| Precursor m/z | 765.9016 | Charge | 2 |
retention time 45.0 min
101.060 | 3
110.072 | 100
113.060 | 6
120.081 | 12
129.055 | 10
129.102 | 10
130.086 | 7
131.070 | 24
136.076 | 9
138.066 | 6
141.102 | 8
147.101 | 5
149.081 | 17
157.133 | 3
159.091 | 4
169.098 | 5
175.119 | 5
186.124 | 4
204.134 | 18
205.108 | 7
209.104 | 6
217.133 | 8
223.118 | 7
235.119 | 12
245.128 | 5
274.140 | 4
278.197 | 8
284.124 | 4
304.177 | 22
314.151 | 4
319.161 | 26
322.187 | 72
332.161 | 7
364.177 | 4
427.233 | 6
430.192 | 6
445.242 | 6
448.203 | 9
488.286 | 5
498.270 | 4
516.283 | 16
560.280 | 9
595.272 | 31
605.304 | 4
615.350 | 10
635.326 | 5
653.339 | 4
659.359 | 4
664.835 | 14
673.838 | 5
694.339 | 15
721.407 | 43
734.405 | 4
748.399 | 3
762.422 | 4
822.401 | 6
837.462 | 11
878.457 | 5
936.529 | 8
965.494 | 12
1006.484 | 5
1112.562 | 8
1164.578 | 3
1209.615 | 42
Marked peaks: immonium H (110.07), immonium F (120.08), a(2) (157.13), y(1)-H2O (186.12), y(1) (204.13), AH internal (209.10), PF-CO internal (217.13), HP internal (235.12), PF internal (245.13), b(3)-H2O (304.18), PFS-H2O internal (314.15), y(2) (319.16), b(3) (322.19), PFS internal (332.16), y(3)-H2O (430.19), PFSL internal (445.24), y(3) (448.20), PFSLA internal (516.28), y(4) (595.27), PFSLAV internal (615.35), b(6)-H2O (635.33), b(6) (653.34), y(11)-H2O(2+) (664.84), y(11)(2+) (673.84), y(5) (694.34), b(8) (837.46), y(7) (878.46), b(9) (936.53), y(8) (965.49), y(9) (1112.56), y(10) (1209.62)
Proposed peptide: LAHPFSLAVFEDK(cam)
Match confidence: 55%
Alternative assignments: LAHPFSLAVFED(cam)K (20%)
Precursor neutral mass: 1529.789 Da

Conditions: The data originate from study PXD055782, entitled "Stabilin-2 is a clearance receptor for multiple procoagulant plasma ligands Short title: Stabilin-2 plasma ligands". Source organism: Homo sapiens. Sample conditions: material: cultured cells incubated with human plasma; treatment: human plasma and biotin (TurboID proximity labeling); extract: streptavidin pull-down of biotinylated proteins. Peptides were produced with trypsin as the protease. The spectra come from Q Exactive, and fragmentation was by HCD.